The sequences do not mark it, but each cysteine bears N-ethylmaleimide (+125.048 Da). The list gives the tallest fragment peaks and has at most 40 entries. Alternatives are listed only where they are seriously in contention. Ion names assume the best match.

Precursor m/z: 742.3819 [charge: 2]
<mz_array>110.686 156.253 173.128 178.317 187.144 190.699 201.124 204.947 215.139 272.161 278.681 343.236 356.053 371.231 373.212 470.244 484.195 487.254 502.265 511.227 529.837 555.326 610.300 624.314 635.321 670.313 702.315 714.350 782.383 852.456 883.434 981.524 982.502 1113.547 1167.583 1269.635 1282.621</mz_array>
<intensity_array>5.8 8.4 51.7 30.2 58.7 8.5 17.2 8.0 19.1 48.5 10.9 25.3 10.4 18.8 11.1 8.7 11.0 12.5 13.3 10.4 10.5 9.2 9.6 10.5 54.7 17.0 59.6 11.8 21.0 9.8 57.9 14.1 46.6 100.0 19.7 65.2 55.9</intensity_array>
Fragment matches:
* 373.212 = y3 +PEK
* 487.254 = y4 +N
* 624.314 = y5 +H
* 782.383 = y7 +AS
* 883.434 = y8 +T
* 982.502 = y9 +V
* 1113.547 = y10 +M
* 1269.635 = y12 +GV
* 635.321 = y12++
* 215.139 = b2 +TI
* 272.161 = b3 +G
* 371.231 = b4 +V
* 187.144 = a2
* 343.236 = a4
* 173.128 = internal VT-CO
* 201.124 = internal VT
Proposed peptides:
  TIGVMVTASHNPEK (confident, 99%)
Formula: C63H106N18O21S | Calculated monoisotopic mass: 1482.7501 Da | Mass error: -0.5 ppm | Measured neutral mass: 1482.749 Da | Order not fixed by the main ion series: T1-I2, A8-S9, P12-K14

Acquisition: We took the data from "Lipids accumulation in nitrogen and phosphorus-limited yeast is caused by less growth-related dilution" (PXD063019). Species in the dataset: Yarrowia lipolytica and Rhodotorula toruloides. Sample conditions: strain: IFO0880; material: cells; method: label-free data-dependent acquisition, Orbitrap Fusion Lumos. enzyme=trypsin. MS/MS fragmentation: HCD.